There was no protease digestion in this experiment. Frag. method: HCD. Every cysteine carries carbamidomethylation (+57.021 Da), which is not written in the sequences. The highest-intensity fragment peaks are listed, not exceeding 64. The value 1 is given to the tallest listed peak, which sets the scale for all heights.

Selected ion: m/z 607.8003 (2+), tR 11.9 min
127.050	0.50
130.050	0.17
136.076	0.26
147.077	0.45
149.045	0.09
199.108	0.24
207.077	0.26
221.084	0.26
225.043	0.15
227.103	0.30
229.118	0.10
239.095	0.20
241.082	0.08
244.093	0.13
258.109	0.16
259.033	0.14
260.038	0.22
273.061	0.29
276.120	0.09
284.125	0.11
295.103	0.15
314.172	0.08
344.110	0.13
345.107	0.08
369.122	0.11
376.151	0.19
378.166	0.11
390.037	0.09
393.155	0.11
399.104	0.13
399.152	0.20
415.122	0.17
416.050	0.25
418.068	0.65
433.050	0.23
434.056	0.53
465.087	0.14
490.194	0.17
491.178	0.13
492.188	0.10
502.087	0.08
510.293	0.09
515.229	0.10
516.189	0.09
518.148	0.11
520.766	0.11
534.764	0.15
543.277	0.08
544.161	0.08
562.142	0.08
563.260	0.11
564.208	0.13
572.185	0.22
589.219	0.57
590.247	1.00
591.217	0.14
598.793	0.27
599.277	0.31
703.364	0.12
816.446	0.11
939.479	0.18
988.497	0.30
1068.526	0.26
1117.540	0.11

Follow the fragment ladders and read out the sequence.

The precursor is at m/z 607.8003, its charge is 2+, and its neutral mass is 1213.586 Da.

y ladder as read from the C-terminus, with water plus a proton (19.018) as the base:
y1 147.077: +128.059 = Q
y2 276.120: +129.043 = E
y? 703.364: +427.244 = an unread stretch
y? 816.446: +113.082 = L/I
y? 988.497: +172.051 = a gap that may be D + G (this step gives no order)
y? 1117.540: +129.043 = E
Delta mass, final y ion to intact peptide (MH+): 97.05 = P

b series, read from the N-terminus, starting from a proton (1.007):
b2 227.103: +226.096 = a gap that may be E + P (this step gives no order)
b3 284.125: +57.022 = G
b4 399.152: +115.027 = D
b? 939.479: +540.327 = an unread stretch
b? 1068.526: +129.047 = E
How far from the last b ion to MH+ minus water? 128.06 = Q

The steps fix PEGDL(427.244 Da)EQ, where a mass stands for residues that they leave open. Mass does not tell L from I, so L stands for either.

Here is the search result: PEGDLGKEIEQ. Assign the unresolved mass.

- GKEI: calculated 427.243, observed 427.244
Its calculated mass is 1213.583 Da, and the precursor gives 1213.586.

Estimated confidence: high
Assigned peaks: 130.050 = y1-NH3, 147.077 = y1, 199.108 = a2, 227.103 = b2, 258.109 = y2-H2O, 276.120 = y2, 284.125 = b3, 399.152 = b4, 534.764 = b10²⁺, 598.793 = p-H2O²⁺, 703.364 = y6, 816.446 = y7, 939.479 = b9, 988.497 = y9, 1068.526 = b10, 1117.540 = y10